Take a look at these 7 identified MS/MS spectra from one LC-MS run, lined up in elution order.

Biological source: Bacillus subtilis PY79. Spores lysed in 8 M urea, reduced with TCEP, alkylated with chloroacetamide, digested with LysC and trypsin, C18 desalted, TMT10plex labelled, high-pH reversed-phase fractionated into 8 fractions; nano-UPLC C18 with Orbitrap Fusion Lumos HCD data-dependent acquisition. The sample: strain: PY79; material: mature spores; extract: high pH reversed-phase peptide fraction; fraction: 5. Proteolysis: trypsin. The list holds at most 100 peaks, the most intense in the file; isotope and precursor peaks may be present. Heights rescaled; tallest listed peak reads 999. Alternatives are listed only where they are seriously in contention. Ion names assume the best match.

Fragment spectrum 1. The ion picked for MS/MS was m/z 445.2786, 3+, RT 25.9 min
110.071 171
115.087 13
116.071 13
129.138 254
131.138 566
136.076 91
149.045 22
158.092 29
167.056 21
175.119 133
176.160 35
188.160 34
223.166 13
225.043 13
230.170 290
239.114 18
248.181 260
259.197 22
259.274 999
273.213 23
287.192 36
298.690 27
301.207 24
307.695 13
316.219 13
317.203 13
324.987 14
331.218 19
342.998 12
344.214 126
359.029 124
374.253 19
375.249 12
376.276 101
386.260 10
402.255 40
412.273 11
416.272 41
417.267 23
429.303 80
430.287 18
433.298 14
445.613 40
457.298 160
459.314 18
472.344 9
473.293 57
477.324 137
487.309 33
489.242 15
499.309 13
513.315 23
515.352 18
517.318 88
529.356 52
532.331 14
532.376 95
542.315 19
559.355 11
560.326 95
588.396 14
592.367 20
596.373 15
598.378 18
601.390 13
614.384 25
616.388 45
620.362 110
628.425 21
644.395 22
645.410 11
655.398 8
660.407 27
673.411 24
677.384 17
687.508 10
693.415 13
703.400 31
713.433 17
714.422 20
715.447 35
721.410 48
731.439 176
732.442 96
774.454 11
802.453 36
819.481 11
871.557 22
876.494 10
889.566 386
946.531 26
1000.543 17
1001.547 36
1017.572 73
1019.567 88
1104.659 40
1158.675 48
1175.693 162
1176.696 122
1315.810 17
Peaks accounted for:
129.14  reporter
131.14  reporter
158.09  y1-NH3
175.12  y1
230.17  intact tag
273.21  a1
301.21  b1
331.22  y3++
402.26  b2
473.29  b3
515.35  y2-NH3
517.32  y7++
532.33  a4
532.38  y2
542.32  b4-H2O
560.33  b4
644.40  y3-NH3
645.41  a5
655.40  b5-H2O
673.41  b5
774.45  a6
802.45  b6
Proposed peptide: (tmt)-ATASLEK(tmt)R (high)
Modifications: a TMT 6/10/11-plex tag on the N-terminus and a TMT 6/10/11-plex tag on K7
Explained intensity: 28%
Protein match: NADH dehydrogenase-like protein YjlD (yjlD, P80861)

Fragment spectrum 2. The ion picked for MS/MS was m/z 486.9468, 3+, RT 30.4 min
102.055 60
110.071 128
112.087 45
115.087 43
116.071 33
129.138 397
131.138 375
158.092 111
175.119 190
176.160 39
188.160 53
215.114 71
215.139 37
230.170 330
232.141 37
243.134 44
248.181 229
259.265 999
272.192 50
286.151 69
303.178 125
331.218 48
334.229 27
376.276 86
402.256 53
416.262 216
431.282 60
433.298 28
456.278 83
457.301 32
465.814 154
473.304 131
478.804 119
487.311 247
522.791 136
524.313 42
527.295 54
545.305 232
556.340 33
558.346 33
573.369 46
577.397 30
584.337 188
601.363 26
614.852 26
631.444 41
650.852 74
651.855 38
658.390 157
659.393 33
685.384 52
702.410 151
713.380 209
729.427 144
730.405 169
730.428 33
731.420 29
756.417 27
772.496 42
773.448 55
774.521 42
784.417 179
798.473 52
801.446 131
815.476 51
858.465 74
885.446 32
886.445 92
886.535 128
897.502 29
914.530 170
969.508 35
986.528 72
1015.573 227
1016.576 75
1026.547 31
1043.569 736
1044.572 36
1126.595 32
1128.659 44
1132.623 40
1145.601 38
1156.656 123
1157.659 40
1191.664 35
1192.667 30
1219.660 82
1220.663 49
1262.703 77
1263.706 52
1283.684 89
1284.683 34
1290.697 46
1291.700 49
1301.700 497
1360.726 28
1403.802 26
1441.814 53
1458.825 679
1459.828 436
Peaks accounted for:
102.06  immonium E
112.09  immonium R-NH3
129.14  reporter
131.14  reporter
158.09  y1-NH3
175.12  y1
215.11  y2-NH3
230.17  intact tag
232.14  y2
286.15  y3-NH3
303.18  y3
416.26  y4
456.28  b2-NH3
473.30  b2
527.30  y5-H2O
545.31  y5
573.37  a3
584.34  b3-NH3
601.36  b3
658.39  y6
659.39  y6 M+1
702.41  a4
713.38  b4-NH3
729.43  y7
730.41  b4
730.43  y7 M+1
773.45  a5
784.42  b5-NH3
801.45  b5
858.47  y8
886.54  a6
897.50  b6-NH3
914.53  b6
969.51  y9-NH3
986.53  y9
1015.57  a7
1016.58  a7 M+1
1026.55  b7-NH3
1043.57  b7
1044.57  b7 M+1
1128.66  a8
1156.66  b8
1157.66  b8 M+1
1458.83  prec
1459.83  prec M+1
Proposed peptide: (tmt)-SRQEALEIAGR (very high)
Modifications: a TMT 6/10/11-plex tag on the N-terminus
Explained intensity: 60%
Protein match: Translation initiation factor IF-3 (infC, P55872)

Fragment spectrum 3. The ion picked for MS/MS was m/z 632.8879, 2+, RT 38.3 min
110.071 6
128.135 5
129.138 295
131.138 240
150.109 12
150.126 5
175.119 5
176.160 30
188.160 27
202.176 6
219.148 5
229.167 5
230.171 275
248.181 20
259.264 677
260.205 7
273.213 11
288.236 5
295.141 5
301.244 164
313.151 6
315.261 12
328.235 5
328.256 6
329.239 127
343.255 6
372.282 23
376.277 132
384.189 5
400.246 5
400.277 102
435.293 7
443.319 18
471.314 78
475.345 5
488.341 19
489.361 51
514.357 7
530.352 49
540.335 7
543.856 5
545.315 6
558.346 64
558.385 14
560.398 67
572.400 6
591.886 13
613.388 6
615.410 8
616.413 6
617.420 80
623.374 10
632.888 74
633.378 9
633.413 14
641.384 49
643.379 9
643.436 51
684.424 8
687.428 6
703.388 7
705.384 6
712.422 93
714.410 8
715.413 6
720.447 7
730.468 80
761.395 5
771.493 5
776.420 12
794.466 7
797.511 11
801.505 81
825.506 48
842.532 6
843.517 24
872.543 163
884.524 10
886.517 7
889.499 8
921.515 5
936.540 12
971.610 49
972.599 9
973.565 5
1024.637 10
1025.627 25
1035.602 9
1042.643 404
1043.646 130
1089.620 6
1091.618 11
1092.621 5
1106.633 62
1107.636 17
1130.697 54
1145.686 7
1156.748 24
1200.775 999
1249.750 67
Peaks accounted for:
128.14  reporter
129.14  reporter
131.14  reporter
230.17  intact tag
301.24  a1
329.24  b1
372.28  a2
376.28  y1
400.28  b2
443.32  a3
471.31  b3
489.36  y2
530.35  a4
540.34  b4-H2O
558.35  b4
560.40  y3
632.89  prec++
641.38  b5-CH4SO
643.44  y4-CH4SO
705.38  b5
712.42  b6-CH4SO
730.47  y5-CH4SO
776.42  b6
794.47  y5
801.51  y6-CH4SO
825.51  b7-CH4SO
872.54  y7-CH4SO
889.50  b7
936.54  y7
Proposed peptide: (tmt)-VAASM(ox)ALK(tmt) (very high)
Modifications: a TMT 6/10/11-plex tag on the N-terminus, oxidation on M5 and a TMT 6/10/11-plex tag on K8
Explained intensity: 43%
Protein match: Elongation factor G (fusA, P80868)

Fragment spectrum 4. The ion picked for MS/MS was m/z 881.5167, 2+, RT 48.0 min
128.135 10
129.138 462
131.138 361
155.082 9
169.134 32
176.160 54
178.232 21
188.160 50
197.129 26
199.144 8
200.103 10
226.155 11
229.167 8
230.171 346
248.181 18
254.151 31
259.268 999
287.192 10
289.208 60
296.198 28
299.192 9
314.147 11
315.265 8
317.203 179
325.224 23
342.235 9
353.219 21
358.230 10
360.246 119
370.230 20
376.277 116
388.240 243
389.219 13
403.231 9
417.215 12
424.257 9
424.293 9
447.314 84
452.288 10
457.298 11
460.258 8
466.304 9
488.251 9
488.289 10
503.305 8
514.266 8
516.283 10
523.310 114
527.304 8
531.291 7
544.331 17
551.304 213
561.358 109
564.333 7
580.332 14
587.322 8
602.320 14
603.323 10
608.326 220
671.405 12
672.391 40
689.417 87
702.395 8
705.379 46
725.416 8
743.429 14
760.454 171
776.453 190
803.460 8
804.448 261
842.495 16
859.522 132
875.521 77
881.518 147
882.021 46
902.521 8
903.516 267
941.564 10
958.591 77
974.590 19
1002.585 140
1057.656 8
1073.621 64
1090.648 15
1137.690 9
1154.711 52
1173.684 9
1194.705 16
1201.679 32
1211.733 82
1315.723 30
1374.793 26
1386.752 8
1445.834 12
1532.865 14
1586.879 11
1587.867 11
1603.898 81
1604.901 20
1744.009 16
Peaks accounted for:
128.14  reporter
129.14  reporter
131.14  reporter
155.08  internal-GP
169.13  internal-PV-CO
197.13  internal-PV
199.14  internal-VV
200.10  internal-AQ
230.17  intact tag
254.15  internal-GPV
289.21  a1
296.20  internal-PVV
314.15  internal-AQN
317.20  b1
353.22  internal-GPVV
360.25  a2
370.23  b2-H2O
376.28  y1
388.24  b2
417.22  internal-YGPV
447.31  y2
466.30  internal-PVVVA
523.31  a3
544.33  y3-NH3
551.30  b3
561.36  y3
580.33  a4
608.33  b4
671.41  y4-H2O
672.39  y4-NH3
689.42  y4
705.38  b5
743.43  y5-NH3
760.45  y5
776.45  a6
804.45  b6
842.50  y6-NH3
859.52  y6
875.52  a7
881.52  prec++
882.02  prec++ M+1
903.52  b7
941.56  y7-NH3
958.59  y7
974.59  a8
1002.59  b8
1057.66  y8
1073.62  b9
1137.69  y9-NH3
1154.71  y9
1173.68  a10
1194.71  y10-NH3
1201.68  b10
1211.73  y10
1315.72  b11
1374.79  y11
1386.75  b12
1445.83  y12
Proposed peptide: (tmt)-SAYGPVVVAQNAK(tmt) (very high)
Modifications: a TMT 6/10/11-plex tag on the N-terminus and a TMT 6/10/11-plex tag on K13
Explained intensity: 76%
Protein match: Pyruvate kinase (pyk, P80885)

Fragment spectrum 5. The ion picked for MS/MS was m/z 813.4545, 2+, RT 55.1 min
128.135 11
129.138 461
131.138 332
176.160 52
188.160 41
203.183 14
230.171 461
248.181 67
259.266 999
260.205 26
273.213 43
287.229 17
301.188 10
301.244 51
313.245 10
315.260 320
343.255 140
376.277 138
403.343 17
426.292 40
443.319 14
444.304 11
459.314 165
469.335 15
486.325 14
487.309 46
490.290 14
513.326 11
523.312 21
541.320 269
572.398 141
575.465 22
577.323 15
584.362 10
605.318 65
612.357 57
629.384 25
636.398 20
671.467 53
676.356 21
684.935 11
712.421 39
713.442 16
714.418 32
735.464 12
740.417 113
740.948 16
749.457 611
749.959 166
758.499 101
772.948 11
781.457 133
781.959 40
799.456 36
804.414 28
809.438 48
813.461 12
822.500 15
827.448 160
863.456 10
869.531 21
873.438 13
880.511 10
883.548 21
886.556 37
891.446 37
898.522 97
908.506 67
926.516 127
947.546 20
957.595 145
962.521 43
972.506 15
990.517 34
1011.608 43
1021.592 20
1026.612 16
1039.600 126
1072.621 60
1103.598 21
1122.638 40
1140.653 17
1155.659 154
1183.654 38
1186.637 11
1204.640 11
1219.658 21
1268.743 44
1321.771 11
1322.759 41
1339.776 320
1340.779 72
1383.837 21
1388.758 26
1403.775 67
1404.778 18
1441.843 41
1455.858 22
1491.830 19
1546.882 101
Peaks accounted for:
128.14  reporter
129.14  reporter
131.14  reporter
230.17  intact tag
315.26  a1
343.26  b1
376.28  y1
426.29  b2-CH4SO
459.31  y2-CH4SO
490.29  b2
523.31  y2
541.32  b3-CH4SO
572.40  y3-CH4SO
577.32  a3
605.32  b3
612.36  b4-CH4SO
636.40  y3
671.47  y4-CH4SO
676.36  b4
735.46  y4
740.42  b5-CH4SO
758.50  y5-CH4SO
781.46  prec-CH4SO++
781.96  prec-CH4SO++ M+1
804.41  b5
813.46  prec++
822.50  y5
827.45  b6-CH4SO
863.46  a6
873.44  b6-H2O
886.56  y6-CH4SO
891.45  b6
926.52  b7-CH4SO
957.60  y7-CH4SO
962.52  a7
972.51  b7-H2O
990.52  b7
1021.59  y7
1039.60  b8-CH4SO
1072.62  y8-CH4SO
1103.60  b8
1186.64  b9-CH4SO
1219.66  y9-CH4SO
Proposed peptide: (tmt)-IM(ox)DAQSVLM(ox)K(tmt) (high)
Modifications: a TMT 6/10/11-plex tag on the N-terminus, oxidation on M2, oxidation on M9 and a TMT 6/10/11-plex tag on K10
Explained intensity: 51%

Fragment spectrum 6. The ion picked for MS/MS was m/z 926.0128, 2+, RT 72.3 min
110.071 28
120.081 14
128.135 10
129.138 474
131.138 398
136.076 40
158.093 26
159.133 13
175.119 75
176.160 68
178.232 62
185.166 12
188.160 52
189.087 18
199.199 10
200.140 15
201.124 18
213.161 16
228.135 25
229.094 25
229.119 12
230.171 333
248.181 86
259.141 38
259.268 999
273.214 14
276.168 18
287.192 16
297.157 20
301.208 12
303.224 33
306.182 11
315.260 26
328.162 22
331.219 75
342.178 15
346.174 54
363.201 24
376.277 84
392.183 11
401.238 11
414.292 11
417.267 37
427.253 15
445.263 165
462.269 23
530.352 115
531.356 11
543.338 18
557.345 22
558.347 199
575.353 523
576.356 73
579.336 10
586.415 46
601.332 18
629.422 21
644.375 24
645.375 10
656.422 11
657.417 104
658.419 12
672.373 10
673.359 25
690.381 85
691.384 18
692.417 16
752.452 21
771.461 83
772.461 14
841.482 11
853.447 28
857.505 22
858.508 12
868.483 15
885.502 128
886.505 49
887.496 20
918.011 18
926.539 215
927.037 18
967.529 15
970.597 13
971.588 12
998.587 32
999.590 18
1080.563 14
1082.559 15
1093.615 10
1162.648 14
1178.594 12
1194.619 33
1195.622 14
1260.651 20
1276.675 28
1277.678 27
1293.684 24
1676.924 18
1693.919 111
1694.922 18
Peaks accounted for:
128.14  reporter
129.14  reporter
131.14  reporter
136.08  immonium Y
158.09  y1-NH3
175.12  y1
185.17  internal-LV-CO
189.09  internal-ST
200.14  internal-NL-CO
201.12  internal-DL-CO
213.16  internal-LV
228.14  internal-NL
229.09  internal-NN
229.12  internal-DL
230.17  intact tag
259.14  y2-NH3
276.17  y2
303.22  a1
328.16  internal-VNN
331.22  b1
342.18  internal-NNI
346.17  y3-NH3
363.20  y3
392.18  internal-IYD
401.24  internal-LVST
417.27  a2
427.25  b2-H2O
445.26  b2
462.27  y4
530.35  a3
531.36  a3 M+1
557.35  y5-H2O
558.35  b3
575.35  y5
576.36  y5 M+1
629.42  a4
657.42  b4
658.42  b4 M+1
672.37  y6-H2O
673.36  y6-NH3
690.38  y6
691.38  y6 M+1
771.46  b5
772.46  b5 M+1
853.45  y7
857.51  a6
858.51  a6 M+1
868.48  b6-NH3
885.50  b6
886.51  b6 M+1
970.60  a7
998.59  b7
999.59  b7 M+1
1080.56  y9
1194.62  y10
1195.62  y10 M+1
1276.68  b9
1277.68  b9 M+1
1293.68  y11
1676.92  b13
Proposed peptide: (tmt)-TNLVNNIYDLVSTR (very high)
Modifications: a TMT 6/10/11-plex tag on the N-terminus
Explained intensity: 63%
Protein match: Putative sporulation-specific glycosylase YdhD (ydhD, O05495)

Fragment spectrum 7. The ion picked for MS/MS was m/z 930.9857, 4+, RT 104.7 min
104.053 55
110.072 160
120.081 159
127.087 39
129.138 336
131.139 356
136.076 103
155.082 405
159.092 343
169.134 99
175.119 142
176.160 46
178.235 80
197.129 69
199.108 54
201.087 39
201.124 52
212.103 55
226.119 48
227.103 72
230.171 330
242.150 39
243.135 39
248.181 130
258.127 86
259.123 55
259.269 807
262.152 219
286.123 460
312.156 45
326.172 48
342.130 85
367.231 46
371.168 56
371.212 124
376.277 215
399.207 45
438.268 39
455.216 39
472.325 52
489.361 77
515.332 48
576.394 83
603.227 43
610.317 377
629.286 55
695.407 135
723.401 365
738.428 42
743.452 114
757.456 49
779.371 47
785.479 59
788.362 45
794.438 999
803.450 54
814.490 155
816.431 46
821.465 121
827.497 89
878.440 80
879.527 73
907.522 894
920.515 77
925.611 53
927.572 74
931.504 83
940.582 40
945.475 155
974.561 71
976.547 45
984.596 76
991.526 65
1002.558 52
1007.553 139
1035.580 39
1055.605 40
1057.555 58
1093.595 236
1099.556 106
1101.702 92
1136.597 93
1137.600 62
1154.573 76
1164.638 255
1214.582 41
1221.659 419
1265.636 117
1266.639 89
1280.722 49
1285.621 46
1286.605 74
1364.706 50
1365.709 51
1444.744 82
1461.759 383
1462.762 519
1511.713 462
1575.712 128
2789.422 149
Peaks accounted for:
104.05  immonium M
110.07  immonium H
129.14  reporter
131.14  reporter
136.08  immonium Y
159.09  immonium W
175.12  y1
230.17  intact tag
242.15  internal-AGL
367.23  b1
438.27  b2
472.33  y4
610.32  b4
695.41  a5
723.40  b5
738.43  y6
788.36  y13++
794.44  b6
821.47  y7-CH4SO
879.53  a7
907.52  b7
1093.60  b8
1099.56  y9-CH4SO
1164.64  b9
1214.58  y10-CH4SO
1221.66  b10
1285.62  y11-CH4SO
1511.71  y13-CH4SO
1575.71  y13
Proposed peptide: (tmt)-HAGDIALWAGLAGGAESILIPEADYDM(ox)HEIIAR (high)
Modifications: a TMT 6/10/11-plex tag on the N-terminus and oxidation on M27
Explained intensity: 47%
Protein match: ATP-dependent 6-phosphofructokinase (pfkA, O34529)